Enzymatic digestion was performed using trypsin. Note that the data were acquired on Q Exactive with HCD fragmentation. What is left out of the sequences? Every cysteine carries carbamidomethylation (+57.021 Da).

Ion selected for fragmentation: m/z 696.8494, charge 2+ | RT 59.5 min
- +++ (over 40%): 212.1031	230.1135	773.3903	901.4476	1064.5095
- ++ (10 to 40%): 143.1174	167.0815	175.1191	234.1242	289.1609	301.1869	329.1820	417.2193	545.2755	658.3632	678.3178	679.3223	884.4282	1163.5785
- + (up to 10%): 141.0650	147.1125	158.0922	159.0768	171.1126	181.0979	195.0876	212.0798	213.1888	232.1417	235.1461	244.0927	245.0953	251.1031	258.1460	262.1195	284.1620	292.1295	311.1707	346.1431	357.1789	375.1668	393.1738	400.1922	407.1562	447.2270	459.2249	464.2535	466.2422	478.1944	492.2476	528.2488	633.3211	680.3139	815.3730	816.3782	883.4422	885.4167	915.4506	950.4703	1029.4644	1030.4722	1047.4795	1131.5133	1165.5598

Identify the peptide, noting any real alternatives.
1) ASAVYQDLQQGGR: 99%

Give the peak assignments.
* 1064.51 = y9
* 212.10 = b3-H2O
* 901.45 = y8
* 773.39 = y7
* 230.11 = b3
* 658.36 = y6
* 301.19 = a4
* 329.18 = b4
* 417.22 = y4
* 289.16 = y3
* 545.28 = y5
* 175.12 = y1
* 884.43 = y8-NH3
* 1163.58 = y10
* 143.12 = internal AV-CO
* 159.08 = b2
* 292.13 = internal YQ
* 141.07 = b2-H2O
* 407.16 = internal YQD
* 1047.48 = y9-NH3
* 232.14 = y2
* 171.11 = internal AV
* 258.15 = internal SAV
* 400.19 = y4-NH3
* 528.25 = y5-NH3
* 158.09 = y1-NH3
* 883.44 = y8-H2O
* 311.17 = b4-H2O
* 492.25 = b5
* 464.25 = a5
* 357.18 = internal QDL
* 244.09 = internal QD